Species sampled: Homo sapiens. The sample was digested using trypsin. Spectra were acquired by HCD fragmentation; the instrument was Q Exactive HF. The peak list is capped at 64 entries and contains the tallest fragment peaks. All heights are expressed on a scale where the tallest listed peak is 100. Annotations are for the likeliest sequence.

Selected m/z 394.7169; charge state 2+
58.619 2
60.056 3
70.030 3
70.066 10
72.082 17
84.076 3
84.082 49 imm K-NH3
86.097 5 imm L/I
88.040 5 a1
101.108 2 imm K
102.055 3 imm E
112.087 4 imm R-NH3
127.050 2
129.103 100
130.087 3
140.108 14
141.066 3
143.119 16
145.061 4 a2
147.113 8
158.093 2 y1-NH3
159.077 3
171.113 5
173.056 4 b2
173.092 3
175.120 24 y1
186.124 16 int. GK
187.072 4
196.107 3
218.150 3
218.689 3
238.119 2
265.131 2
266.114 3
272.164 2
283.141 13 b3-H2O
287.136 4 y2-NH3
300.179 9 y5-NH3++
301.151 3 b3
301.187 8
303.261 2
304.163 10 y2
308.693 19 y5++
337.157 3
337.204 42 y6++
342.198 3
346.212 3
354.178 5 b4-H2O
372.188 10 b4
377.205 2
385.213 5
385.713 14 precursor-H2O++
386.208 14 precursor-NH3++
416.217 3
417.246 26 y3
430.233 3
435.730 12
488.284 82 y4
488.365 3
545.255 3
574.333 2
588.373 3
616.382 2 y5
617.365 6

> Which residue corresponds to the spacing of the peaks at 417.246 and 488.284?
Peak-to-peak difference 71.038; matches alanine (A), residue mass 71.037.

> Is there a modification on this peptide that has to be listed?
No modifications to list.

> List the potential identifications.
DGKALER
Assignment confidence: very strong, 99%

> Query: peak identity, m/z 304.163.
m/z 304.163 is identified as y2, representing the last 2 residues (ER), charge 1+.

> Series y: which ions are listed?
y1, y2, y3, y4, y5 and y6.

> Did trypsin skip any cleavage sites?
Total missed: 1 (after K3).

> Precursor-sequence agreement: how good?
The error is +0.5 ppm relative to the theoretical m/z of 394.7167.